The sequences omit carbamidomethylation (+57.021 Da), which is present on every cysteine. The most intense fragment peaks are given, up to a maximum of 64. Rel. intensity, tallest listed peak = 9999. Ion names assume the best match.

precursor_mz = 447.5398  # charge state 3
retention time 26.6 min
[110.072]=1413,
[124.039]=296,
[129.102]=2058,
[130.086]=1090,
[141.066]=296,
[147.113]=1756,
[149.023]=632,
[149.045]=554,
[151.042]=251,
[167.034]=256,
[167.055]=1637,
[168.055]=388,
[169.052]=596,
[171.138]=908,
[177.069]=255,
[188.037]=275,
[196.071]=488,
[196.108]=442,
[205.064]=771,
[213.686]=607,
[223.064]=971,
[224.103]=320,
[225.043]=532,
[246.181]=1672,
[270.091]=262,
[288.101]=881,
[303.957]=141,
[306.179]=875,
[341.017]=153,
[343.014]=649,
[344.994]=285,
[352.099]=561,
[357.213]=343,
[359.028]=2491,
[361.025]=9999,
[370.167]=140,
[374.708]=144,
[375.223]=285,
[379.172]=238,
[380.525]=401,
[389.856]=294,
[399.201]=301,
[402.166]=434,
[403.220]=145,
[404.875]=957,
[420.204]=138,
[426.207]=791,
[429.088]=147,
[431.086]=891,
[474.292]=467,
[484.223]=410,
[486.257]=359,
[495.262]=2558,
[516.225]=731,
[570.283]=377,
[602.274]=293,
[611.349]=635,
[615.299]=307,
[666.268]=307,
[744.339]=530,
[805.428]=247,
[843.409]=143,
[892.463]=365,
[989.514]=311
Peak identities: {"y1": 147.11, "y2": 246.18, "y3": 375.22, "y4": 474.29, "y5": 611.35, "y5²⁺": 306.18, "y6²⁺": 374.71, "y7": 805.43, "y7²⁺": 403.22, "y8": 892.46, "y9": 989.51, "y9²⁺": 495.26, "b2": 205.06, "b3": 352.10, "y1-H2O": 129.10, "y1-NH3": 130.09, "y3-H2O": 357.21, "y9-H2O²⁺": 486.26, "b2-CH4SO": 141.07, "b3-CH4SO": 288.10, "b7-CH4SO": 666.27, "a2": 177.07, "precursor-CH4SO³⁺": 426.21, "PSGH internal": 379.17, "PSGHHV internal": 615.30, "imm. H": 110.07}
Proposed peptides:
  M[+15.9949]GM[+15.9949]PSGHHVEVK (99%)
Chemical formula: C55H89N17O18S2
Calculated mass: 1339.6013 Da
Precursor mass error: -2.8 ppm
Intensity explained: 39%
Bonds covered: 10 of 11
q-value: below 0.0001
From protein: Zinc finger CCCH-type antiviral protein 1 (Zc3hav1, Q3UPF5)
Residues: 369-380
Residues whose order the peaks leave open: M1-G2

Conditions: In terms of species, the sample is from Mus musculus. The sample: strain: mHippoE-2; material: hippocampal cell line lysate; extract: RNA pulldown, streptavidin-agarose, biotin elution. Digestion: trypsin. Spectrometer: Q Exactive HF.